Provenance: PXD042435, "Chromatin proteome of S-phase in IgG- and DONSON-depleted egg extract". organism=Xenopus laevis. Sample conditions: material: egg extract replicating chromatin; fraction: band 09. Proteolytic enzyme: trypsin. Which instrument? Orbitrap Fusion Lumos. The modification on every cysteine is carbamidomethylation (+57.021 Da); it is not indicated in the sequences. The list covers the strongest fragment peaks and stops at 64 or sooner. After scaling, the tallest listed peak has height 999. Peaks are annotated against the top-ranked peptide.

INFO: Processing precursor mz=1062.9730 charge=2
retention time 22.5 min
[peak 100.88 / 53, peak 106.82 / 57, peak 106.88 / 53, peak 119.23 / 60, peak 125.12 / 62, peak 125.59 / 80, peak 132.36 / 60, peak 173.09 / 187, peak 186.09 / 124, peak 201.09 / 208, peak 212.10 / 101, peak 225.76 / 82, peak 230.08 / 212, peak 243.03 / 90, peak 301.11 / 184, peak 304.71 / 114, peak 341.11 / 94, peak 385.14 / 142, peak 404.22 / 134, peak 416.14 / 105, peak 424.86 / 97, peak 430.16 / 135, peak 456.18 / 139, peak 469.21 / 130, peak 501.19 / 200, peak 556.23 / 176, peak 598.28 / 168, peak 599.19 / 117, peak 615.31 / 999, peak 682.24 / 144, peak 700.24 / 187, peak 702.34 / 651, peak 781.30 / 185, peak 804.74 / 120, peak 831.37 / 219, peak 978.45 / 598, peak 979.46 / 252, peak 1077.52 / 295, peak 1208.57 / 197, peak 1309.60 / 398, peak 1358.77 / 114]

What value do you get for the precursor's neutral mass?
By the relation M = (m/z − 1.00728) × 2, M is 2123.931 Da.

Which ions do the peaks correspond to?
404.22: y(3) +QEK
615.31: y(5) +PN
702.34: y(6) +S
831.37: y(7) +E
978.45: y(8) +F
1077.52: y(9) +V
1208.57: y(10) +M
1309.60: y(11) +T
201.09: b(2) +AE
430.16: b(4) +DN
501.19: b(5) +A
598.28: y(5)-NH3
599.19: b(6)-NH3
700.24: b(7)-NH3
173.09: a(2)
186.09: int(NA)
212.10: int(PN)
230.08: int(DN)
301.11: int(DNA)
416.14: int(DNAD)
469.21: int(PNQE)

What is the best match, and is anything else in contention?
AEDNADTVTMVFESPNQEK (0.99)